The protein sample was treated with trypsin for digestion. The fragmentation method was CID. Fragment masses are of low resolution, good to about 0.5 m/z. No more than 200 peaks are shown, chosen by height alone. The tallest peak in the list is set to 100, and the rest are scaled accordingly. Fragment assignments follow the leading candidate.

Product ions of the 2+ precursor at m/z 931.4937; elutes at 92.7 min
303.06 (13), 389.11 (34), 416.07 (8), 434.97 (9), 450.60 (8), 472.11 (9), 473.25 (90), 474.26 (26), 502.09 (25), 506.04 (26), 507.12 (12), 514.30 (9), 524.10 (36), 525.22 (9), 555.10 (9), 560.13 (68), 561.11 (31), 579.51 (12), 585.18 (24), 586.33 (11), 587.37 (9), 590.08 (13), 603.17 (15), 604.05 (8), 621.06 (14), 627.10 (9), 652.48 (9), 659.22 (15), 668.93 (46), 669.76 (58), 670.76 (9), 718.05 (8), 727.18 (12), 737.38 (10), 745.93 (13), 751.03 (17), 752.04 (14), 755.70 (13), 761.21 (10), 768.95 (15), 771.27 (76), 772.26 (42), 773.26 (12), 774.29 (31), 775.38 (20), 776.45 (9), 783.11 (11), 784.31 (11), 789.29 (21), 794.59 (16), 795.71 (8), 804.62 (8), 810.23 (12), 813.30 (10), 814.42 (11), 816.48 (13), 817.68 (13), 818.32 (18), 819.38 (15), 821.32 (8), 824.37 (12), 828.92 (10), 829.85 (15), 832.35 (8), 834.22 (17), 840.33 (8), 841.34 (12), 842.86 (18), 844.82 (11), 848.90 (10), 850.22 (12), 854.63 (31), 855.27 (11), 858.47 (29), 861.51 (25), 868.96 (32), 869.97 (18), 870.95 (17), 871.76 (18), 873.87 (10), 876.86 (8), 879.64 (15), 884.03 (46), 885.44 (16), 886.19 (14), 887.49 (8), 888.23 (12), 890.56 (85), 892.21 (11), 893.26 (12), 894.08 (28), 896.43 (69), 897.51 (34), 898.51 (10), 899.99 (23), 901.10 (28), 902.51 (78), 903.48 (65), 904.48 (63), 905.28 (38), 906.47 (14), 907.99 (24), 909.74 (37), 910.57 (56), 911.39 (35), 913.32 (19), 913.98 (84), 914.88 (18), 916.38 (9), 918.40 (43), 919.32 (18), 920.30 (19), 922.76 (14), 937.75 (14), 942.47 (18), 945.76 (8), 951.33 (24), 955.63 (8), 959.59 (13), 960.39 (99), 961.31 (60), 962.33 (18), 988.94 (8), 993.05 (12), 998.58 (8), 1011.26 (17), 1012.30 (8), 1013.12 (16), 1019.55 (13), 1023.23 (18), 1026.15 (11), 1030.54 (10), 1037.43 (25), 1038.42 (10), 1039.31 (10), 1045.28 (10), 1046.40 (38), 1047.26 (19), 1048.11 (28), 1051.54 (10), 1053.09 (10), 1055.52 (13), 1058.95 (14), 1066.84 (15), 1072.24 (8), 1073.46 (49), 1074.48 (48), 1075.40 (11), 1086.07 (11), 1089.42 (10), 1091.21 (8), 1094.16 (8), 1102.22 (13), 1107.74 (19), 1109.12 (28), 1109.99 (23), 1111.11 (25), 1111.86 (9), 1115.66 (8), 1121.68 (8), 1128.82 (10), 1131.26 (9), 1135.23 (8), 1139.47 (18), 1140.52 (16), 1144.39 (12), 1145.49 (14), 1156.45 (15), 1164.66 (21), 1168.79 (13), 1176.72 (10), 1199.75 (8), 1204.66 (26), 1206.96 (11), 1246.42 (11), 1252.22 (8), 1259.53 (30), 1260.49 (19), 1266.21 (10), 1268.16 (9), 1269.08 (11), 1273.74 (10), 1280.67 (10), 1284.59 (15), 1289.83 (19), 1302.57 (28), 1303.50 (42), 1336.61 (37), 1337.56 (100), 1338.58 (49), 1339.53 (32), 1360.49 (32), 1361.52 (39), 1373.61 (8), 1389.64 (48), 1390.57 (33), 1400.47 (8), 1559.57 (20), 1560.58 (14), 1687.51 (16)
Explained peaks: 303.06 is y2, 389.11 is b3, 473.25 is y4, 560.13 is y5, 561.11 is y5 iso1, 771.27 is b6-H2O, 772.26 is b6-H2O iso1, 774.29 is y7, 775.38 is y7 iso1, 789.29 is b6, 902.51 is b7, 960.39 is y9, 961.31 is y9 iso1, 1055.52 is y10-H2O, 1073.46 is y10, 1259.53 is y11, 1260.49 is y11 iso1, 1284.59 is b11-H2O, 1302.57 is b11, 1360.49 is y12, 1389.64 is b12, 1390.57 is b12 iso1
Interpretation: [Carbamidomethyl]-FALITWIGEDVSGLQR (fairly confident, 90%)
PTMs: carbamidomethylation on the N-terminus; Precursor mass error: -0.3 ppm; Matched intensity: 22%; Cleavages seen: 9 of 15; Observed mass: 1860.973 Da; Stretches of unproven order: F1-L3, G8-E9, D10-V11, G13-L14, Q15-R16